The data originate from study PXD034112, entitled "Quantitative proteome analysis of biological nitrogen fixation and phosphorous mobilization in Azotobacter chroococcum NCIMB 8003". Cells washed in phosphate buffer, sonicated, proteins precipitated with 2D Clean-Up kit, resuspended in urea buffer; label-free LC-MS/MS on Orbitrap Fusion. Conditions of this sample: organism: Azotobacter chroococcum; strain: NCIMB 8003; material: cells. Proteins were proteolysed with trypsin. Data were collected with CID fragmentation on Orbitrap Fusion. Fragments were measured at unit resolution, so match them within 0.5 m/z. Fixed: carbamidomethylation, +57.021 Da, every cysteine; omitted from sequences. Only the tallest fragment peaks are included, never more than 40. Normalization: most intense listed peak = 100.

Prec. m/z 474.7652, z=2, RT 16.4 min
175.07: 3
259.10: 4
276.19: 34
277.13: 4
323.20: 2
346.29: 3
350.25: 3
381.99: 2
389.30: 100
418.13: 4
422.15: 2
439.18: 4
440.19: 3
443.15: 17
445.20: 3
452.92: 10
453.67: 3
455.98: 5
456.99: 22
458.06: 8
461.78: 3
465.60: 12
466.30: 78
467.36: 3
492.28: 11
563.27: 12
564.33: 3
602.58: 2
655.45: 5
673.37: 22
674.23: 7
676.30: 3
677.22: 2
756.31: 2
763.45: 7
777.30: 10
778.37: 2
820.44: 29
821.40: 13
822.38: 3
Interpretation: KGSIASETR, 99%
Mods: none
Calculated monoisotopic mass: 947.5036 Da
Observed mass: 947.516 Da
Stretches of unproven order: S6-E7
Fragment annotation: {"y1": 175.07, "y2-NH3": 259.10, "y2": 276.19, "p-H2O++": 465.60, "y4": 492.28, "y5": 563.27, "y5 iso1": 564.33, "b7-H2O": 655.45, "b7": 673.37, "b7 iso1": 674.23, "y6": 676.30, "b8-H2O": 756.31, "y7": 763.45, "y8": 820.44, "y8 iso1": 821.40}